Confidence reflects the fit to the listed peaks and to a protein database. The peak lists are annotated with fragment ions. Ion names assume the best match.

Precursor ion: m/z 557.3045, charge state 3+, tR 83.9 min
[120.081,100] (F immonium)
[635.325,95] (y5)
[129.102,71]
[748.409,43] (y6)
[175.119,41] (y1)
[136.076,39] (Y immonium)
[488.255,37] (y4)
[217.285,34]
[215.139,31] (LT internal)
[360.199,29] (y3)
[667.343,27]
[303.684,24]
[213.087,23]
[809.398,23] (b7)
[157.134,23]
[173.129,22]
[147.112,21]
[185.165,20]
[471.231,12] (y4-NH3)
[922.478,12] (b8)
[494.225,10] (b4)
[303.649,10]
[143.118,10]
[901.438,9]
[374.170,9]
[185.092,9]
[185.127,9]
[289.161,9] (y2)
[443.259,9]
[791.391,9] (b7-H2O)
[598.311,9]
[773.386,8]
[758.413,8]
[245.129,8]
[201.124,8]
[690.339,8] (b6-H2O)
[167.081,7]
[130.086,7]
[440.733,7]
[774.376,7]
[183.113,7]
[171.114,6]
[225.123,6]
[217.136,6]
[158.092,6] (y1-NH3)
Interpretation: KSDYLTTLLFQANR 99%
Calculated mass: 1668.8835 Da
Mass error: +4.9 ppm
Intensity explained: 54%
Bonds covered: 8 of 13
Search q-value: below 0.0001
From protein: Cell division protein DivIB (divIB, A0AAX1K0R0)
Protein's organism: Streptococcus mutans
Neutral mass: 1668.892 Da
Residues whose order the peaks leave open: K1-Y4, L5-T7

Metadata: Taxonomy: Streptococcus mutans serotype C. The sample: material: cytoplasmic membrane; medium: Terleckyj defined medium; genotype: wild type. The proteins underwent trypsin digestion. The instrument in this experiment was Q Exactive HF.